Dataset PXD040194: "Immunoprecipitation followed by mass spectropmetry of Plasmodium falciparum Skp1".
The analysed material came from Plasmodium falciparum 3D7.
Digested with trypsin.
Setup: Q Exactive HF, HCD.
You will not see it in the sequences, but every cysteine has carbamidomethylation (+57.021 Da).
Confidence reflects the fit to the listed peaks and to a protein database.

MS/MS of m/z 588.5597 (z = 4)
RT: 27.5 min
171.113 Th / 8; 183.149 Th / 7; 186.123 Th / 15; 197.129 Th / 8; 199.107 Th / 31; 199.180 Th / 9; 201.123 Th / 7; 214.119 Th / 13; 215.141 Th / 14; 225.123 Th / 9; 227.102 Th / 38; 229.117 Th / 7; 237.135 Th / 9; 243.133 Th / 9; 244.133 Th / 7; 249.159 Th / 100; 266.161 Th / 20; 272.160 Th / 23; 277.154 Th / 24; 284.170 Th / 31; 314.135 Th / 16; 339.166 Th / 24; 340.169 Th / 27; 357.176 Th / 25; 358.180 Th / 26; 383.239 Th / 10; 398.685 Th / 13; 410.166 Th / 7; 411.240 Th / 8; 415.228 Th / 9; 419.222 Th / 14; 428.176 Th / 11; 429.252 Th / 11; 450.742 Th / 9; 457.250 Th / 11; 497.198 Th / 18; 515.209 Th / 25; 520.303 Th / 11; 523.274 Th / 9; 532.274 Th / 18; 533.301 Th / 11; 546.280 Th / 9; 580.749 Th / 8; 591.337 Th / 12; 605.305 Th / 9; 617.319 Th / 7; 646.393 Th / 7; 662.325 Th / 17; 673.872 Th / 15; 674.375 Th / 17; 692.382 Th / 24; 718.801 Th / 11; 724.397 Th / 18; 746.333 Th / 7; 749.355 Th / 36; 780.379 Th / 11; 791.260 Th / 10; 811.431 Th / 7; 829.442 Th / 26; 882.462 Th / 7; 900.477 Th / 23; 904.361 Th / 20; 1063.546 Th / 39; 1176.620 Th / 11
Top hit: LYPESNSLTGLIYAHTAHVHK
ID confidence: high, 99%
Lower-ranked matches: nothing close
Modifications: none | Elemental formula: C107H163N29O31 | Precursor error: +1.2 ppm | Cleavages seen: 12 of 20 | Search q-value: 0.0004 | Observed mass: 2350.210 Da
Assigned peaks:
171.113 Th / 8 [n/a]; 183.149 Th / 7 [n/a]; 186.123 Th / 15 [n/a]; 197.129 Th / 8 [n/a]; 199.107 Th / 31 [n/a]; 199.180 Th / 9 [n/a]; 201.123 Th / 7 [n/a]; 214.119 Th / 13 [n/a]; 215.141 Th / 14 [n/a]; 225.123 Th / 9 [n/a]; 227.102 Th / 38 [n/a]; 229.117 Th / 7 [n/a]; 237.135 Th / 9 [n/a]; 243.133 Th / 9 [n/a]; 244.133 Th / 7 [n/a]; 249.159 Th / 100 [a2]; 266.161 Th / 20 [y2-H2O]; 272.160 Th / 23 [LTG internal]; 277.154 Th / 24 [b2]; 284.170 Th / 31 [y2]; 314.135 Th / 16 [PES internal]; 339.166 Th / 24 [n/a]; 340.169 Th / 27 [n/a]; 357.176 Th / 25 [n/a]; 358.180 Th / 26 [n/a]; 383.239 Th / 10 [y3]; 398.685 Th / 13 [n/a]; 410.166 Th / 7 [n/a]; 411.240 Th / 8 [n/a]; 415.228 Th / 9 [y7^2+]; 419.222 Th / 14 [n/a]; 428.176 Th / 11 [PESN internal]; 429.252 Th / 11 [n/a]; 450.742 Th / 9 [y8^2+]; 457.250 Th / 11 [n/a]; 497.198 Th / 18 [n/a]; 515.209 Th / 25 [PESNS internal]; 520.303 Th / 11 [y4]; 523.274 Th / 9 [y9-H2O^2+]; 532.274 Th / 18 [y9^2+]; 533.301 Th / 11 [n/a]; 546.280 Th / 9 [n/a]; 580.749 Th / 8 [n/a]; 591.337 Th / 12 [y5]; 605.305 Th / 9 [n/a]; 617.319 Th / 7 [n/a]; 646.393 Th / 7 [n/a]; 662.325 Th / 17 [n/a]; 673.872 Th / 15 [y12^2+]; 674.375 Th / 17 [y6-H2O]; 692.382 Th / 24 [y6]; 718.801 Th / 11 [n/a]; 724.397 Th / 18 [y13^2+]; 746.333 Th / 7 [n/a]; 749.355 Th / 36 [n/a]; 780.379 Th / 11 [n/a]; 791.260 Th / 10 [n/a]; 811.431 Th / 7 [y7-H2O]; 829.442 Th / 26 [y7]; 882.462 Th / 7 [y8-H2O]; 900.477 Th / 23 [y8]; 904.361 Th / 20 [n/a]; 1063.546 Th / 39 [y9]; 1176.620 Th / 11 [y10]